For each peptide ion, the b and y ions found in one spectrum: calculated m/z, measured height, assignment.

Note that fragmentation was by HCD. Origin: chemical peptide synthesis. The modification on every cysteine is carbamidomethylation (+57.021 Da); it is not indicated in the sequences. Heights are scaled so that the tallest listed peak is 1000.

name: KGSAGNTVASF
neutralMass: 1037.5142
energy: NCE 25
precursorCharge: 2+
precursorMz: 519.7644
ions:
- [786.410, 1000, "b(9)"]
- [253.118, 784, "y(2)"]
- [166.086, 616, "y(1)"]
- [715.373, 579, "b(8)"]
- [873.442, 447, "b(10)"]
- [616.305, 215, "b(7)"]
- [358.190, 140, "b(8)++"]
- [324.155, 133, "y(3)"]
- [393.709, 133, "b(9)++"]
- [344.193, 70, "b(4)"]
- [437.225, 68, "b(10)++"]
- [308.656, 33, "b(7)++"]
- [515.257, 27, "b(6)"]
- [423.224, 16, "y(4)"]

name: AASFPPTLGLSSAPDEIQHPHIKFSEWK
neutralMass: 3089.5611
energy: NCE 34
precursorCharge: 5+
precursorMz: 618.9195
ions:
- [630.988, 1000, "y(15)+++"]
- [945.979, 797, "y(15)++"]
- [333.192, 603, "y(2)"]
- [897.452, 412, "y(14)++"]
- [143.081, 403, "b(2)"]
- [147.113, 380, "y(1)"]
- [824.430, 378, "y(6)"]
- [586.317, 345, "y(9)++"]
- [1171.626, 336, "y(9)"]
- [839.939, 273, "y(13)++"]
- [696.335, 215, "y(5)"]
- [775.417, 213, "y(12)++"]
- [842.441, 205, "b(9)"]
- [672.335, 202, "b(7)"]
- [230.114, 167, "b(3)"]
- [750.383, 152, "y(19)+++"]
- [654.667, 139, "y(16)+++"]
- [718.875, 132, "y(11)++"]
- [549.267, 131, "y(4)"]
- [981.497, 121, "y(16)++"]
- [1068.529, 113, "y(18)++"]
- [654.846, 113, "y(10)++"]
- [1308.685, 87, "y(10)"]
- [474.235, 80, "b(5)"]
- [377.182, 74, "b(4)"]
- [756.387, 74, "b(22)+++"]
- [560.295, 50, "y(13)+++"]
- [412.719, 43, "y(6)++"]

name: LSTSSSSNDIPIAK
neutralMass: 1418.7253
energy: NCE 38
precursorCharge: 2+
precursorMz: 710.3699
ions:
- [428.287, 1000, "y(4)"]
- [218.150, 324, "y(2)"]
- [201.123, 130, "b(2)"]
- [147.113, 112, "y(1)"]
- [541.371, 107, "y(5)"]
- [331.234, 52, "y(3)"]
- [857.473, 49, "y(8)"]
- [1031.537, 47, "y(10)"]
- [944.505, 47, "y(9)"]
- [770.441, 34, "y(7)"]
- [656.398, 33, "y(6)"]
- [1118.569, 31, "y(11)"]
- [1219.616, 12, "y(12)"]
- [1306.649, 7, "y(13)"]
- [563.267, 6, "b(6)"]